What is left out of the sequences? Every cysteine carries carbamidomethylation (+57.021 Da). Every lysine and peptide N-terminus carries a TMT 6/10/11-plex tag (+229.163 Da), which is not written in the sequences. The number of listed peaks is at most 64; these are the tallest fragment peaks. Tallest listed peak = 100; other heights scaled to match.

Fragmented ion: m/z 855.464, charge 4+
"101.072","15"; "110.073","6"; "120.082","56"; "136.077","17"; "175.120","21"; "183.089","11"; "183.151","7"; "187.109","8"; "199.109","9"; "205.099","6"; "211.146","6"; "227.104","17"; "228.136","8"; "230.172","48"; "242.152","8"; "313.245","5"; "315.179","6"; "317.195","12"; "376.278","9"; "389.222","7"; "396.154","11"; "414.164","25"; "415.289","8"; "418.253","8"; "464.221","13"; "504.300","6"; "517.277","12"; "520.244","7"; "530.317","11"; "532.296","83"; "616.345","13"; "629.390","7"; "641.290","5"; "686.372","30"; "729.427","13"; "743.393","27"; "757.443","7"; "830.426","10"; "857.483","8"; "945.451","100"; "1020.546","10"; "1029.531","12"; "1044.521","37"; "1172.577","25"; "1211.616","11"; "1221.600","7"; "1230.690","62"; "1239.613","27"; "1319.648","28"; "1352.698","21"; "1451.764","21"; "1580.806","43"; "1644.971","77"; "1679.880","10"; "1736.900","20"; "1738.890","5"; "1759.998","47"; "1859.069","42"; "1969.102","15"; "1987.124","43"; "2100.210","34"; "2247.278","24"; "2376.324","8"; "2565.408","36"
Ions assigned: [(175.12, "y1+"), (317.20, "y3+"), (517.28, "y5+"), (616.35, "y6+"), (729.43, "y7+"), (857.48, "y8+"), (1020.55, "y9+"), (1230.69, "y11+"), (1644.97, "y13+"), (1760.00, "y14+"), (1859.07, "y15+"), (1987.12, "y16+"), (2100.21, "y17+"), (2247.28, "y18+"), (418.25, "b2+"), (532.30, "b3+"), (686.37, "b5+"), (743.39, "b6+"), (830.43, "b7+"), (945.45, "b8+"), (1044.52, "b9+"), (1172.58, "b10+"), (1319.65, "b11+"), (1969.10, "y16-H2O+"), (504.30, "a3+"), (183.15, "internal PL-CO"), (211.15, "internal PL"), (228.14, "internal VQ"), (242.15, "internal LQ"), (389.22, "internal QFL"), (414.16, "internal PGGSD"), (415.29, "internal GK"), (530.32, "internal DGK"), (101.07, "imm Q"), (120.08, "imm F"), (136.08, "imm Y"), (230.17, "cleaved tag")]
Sequences that fit:
  TSNPGGSDVQFLQVDGKPLYQLVAEAAR 99%
PTMs: only the fixed ones | Monoisotopic mass: 3417.8298 Da | Bond coverage: 21 of 27 | Source protein: Orotidine 5'-phosphate decarboxylase (pyrF, Q0K6Y9) | Location: 147-174 | Observed mass: 3417.827 Da | Stretches of unproven order: T1-S2, P4-G5, G16-K17, P18-L19, A24-E25

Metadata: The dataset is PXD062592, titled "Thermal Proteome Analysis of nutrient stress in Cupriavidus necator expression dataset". Organism(s): Cupriavidus necator H16. The sample: strain: H16; material: cells. The peptides come from proteins digested with trypsin. Note that the instrument was Q Exactive. Fragments with a clear isotope pattern were recalculated as singly charged ions.